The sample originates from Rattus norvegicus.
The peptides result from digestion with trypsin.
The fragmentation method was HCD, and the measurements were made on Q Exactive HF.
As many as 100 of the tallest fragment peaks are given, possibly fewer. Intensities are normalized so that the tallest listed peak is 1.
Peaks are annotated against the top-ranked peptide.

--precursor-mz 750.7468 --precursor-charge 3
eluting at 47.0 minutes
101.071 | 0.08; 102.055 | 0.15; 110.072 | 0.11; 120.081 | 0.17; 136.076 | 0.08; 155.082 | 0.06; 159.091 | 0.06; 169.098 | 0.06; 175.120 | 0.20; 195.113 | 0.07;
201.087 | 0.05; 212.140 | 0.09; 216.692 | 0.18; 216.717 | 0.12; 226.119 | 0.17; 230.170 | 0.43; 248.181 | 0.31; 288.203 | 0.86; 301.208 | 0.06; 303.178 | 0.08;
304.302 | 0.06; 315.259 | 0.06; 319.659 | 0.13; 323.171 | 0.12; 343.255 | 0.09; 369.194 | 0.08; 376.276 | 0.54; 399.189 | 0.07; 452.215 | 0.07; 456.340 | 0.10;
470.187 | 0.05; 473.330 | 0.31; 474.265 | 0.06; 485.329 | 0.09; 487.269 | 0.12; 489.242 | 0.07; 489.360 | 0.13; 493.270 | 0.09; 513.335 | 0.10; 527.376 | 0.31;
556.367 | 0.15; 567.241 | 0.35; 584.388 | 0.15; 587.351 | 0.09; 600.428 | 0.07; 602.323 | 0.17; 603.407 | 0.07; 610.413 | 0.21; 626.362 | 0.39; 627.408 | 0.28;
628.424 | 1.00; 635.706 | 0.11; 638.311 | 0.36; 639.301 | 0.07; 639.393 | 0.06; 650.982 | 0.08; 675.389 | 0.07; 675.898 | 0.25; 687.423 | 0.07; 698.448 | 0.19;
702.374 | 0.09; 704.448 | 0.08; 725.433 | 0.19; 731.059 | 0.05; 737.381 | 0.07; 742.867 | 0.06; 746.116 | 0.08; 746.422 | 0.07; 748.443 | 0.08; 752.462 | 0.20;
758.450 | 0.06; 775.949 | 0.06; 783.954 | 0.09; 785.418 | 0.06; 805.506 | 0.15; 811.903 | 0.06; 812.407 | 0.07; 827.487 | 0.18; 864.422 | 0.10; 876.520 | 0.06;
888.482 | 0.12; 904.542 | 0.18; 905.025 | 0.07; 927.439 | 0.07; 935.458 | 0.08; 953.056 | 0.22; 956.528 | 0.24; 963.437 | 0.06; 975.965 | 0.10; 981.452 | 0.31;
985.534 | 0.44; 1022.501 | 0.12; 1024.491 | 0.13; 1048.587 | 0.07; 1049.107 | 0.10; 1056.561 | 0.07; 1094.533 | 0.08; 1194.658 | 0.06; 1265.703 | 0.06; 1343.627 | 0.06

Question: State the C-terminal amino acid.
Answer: Arginine, i.e. R.

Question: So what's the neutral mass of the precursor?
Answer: Mass (neutral) 2249.219 Da, computed as (m/z − 1.00728) × 3.

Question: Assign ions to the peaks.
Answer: 175.120 y1, 288.203 y2, 474.265 y4, 587.351 y5, 702.374 y6, 888.482 y8, 985.534 y9, 493.270 y9^2, 1056.561 y10, 811.903 y15^2, 343.255 b1, 456.340 b2, 527.376 b3, 628.424 b4, 1194.658 b9, 1265.703 b10, 610.413 b4-H2O, 315.259 a1, 600.428 a4, 323.171 int(PPQ), 399.189 int(PSVD), 452.215 int(PPQE), 470.187 int(PQED), 567.241 int(PPQED), 101.071 imm. Q, 102.055 imm. E, 230.170 whole tag, 812.407 y15^2 isotope

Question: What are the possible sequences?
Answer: [TMT6plex]-ILATPPQEDAPSVDIAN[Deamidated]IR, 98%

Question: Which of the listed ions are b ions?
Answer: b1, b2, b3, b4, b9 and b10.

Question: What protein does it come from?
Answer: Transketolase (Tkt, P50137), residues 284 to 302.

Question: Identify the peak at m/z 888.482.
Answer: Ion y8 is the peak at m/z 888.482: the last 8 residues (SVDIANIR), charge 1+.